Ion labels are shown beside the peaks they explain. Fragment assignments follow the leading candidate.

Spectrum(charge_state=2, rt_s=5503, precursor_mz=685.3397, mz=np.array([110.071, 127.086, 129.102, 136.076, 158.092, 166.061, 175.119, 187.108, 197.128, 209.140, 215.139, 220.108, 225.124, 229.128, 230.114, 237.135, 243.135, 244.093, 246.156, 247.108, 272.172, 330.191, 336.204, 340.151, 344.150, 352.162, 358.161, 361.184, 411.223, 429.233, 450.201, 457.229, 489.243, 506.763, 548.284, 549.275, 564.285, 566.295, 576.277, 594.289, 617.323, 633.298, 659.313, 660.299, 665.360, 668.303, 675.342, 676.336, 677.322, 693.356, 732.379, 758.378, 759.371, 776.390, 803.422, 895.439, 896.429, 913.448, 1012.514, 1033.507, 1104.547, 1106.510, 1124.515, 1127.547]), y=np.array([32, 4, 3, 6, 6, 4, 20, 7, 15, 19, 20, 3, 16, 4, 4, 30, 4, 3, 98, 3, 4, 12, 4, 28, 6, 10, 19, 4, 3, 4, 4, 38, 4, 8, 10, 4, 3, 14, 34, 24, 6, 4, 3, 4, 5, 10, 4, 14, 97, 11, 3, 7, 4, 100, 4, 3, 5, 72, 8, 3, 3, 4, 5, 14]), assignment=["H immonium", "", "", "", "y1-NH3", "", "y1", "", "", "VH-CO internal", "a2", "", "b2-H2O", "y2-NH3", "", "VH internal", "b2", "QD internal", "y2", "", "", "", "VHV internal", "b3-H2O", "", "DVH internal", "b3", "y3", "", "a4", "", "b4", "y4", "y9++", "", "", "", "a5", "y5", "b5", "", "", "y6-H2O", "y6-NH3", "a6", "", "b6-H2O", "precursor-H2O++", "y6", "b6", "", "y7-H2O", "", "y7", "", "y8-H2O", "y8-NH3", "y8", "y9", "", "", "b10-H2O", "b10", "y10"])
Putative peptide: ELDVHVTSQDAR
ID confidence: 0.99
Molecular formula: C56H92N18O22
Calculated monoisotopic mass: 1368.6634 Da
Matched intensity: 86%
Bonds covered: 10 of 11
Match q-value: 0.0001
Protein: Ribose-phosphate pyrophosphokinase (prs, P9WKE3)
Protein positions: 30-41
Species: Mycobacterium tuberculosis
Observed mass: 1368.665 Da
Stretches of unproven order: E1-L2

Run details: Origin (species): Mycobacterium tuberculosis H37Rv. Proteins were proteolysed with trypsin. MS/MS acquired on Orbitrap Eclipse.